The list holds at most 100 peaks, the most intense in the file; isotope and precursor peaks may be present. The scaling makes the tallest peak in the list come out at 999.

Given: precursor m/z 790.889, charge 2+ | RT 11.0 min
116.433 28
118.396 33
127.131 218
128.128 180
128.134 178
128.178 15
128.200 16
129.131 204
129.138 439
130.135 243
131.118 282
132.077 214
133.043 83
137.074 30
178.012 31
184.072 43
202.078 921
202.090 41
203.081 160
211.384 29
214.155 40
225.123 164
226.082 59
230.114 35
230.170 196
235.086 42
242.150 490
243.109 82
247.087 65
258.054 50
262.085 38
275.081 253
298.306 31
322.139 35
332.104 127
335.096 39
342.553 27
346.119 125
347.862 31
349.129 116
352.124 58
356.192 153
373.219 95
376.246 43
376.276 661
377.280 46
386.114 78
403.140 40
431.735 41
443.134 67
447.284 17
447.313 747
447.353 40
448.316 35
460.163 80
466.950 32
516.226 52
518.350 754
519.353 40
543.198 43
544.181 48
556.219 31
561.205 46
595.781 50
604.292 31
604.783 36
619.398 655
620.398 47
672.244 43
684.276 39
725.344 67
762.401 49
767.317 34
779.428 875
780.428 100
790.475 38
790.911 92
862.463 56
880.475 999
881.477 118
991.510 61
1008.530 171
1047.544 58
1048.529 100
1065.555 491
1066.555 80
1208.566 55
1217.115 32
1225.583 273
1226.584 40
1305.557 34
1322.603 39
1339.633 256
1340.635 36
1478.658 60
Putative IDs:
1) LQNC(cam)GQTC(cam)TAAK(tmt) [99%]
Monoisotopic mass: 1579.7650 Da
Share of listed intensity explained: 77%
Bonds covered: 10 of 11
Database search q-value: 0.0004
Residues the ladder does not order: L1-Q2
Fragment matches:
127.131	reporter ion
128.128	reporter ion
128.134	reporter ion
129.131	reporter ion
129.138	reporter ion
130.135	reporter ion
133.043	immonium C(cam)
214.155	a2
225.123	b2-NH3
230.114	internal QT
230.170	tag ion
242.150	b2
243.109	internal QN
247.087	internal NC(cam)-CO
262.085	internal TC(cam)
275.081	internal NC(cam)
332.104	internal NC(cam)G
346.119	internal C(cam)GQ
356.192	b3
376.276	y1
377.280	y1 13C
403.140	internal QNC(cam)
431.735	y6-H2O 2+
447.313	y2
448.316	y2 13C
460.163	internal QNC(cam)G
516.226	b4
518.350	y3
519.353	y3 13C
556.219	b5-NH3
604.292	y9-H2O 2+
604.783	y9-NH3 2+
619.398	y4
620.398	y4 13C
684.276	b6-NH3
725.344	y11-H2O 2+
762.401	y5-NH3
779.428	y5
780.428	y5 13C
862.463	y6-H2O
880.475	y6
881.477	y6 13C
991.510	y7-NH3
1008.530	y7
1047.544	y8-H2O
1048.529	y8-NH3
1065.555	y8
1066.555	y8 13C
1208.566	y9-NH3
1225.583	y9
1226.584	y9 13C
1322.603	y10-NH3
1339.633	y10
1340.635	y10 13C

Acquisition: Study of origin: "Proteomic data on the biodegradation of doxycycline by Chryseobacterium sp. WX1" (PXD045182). The analysed material came from Chryseobacterium sp. P567. Conditions of this sample: strain: WX1; material: cells; time: 24 h; medium: doxycycline degradation medium. The peptides come from proteins digested with trypsin. Peptides were fragmented with HCD and the spectra were recorded on Orbitrap Exploris 480.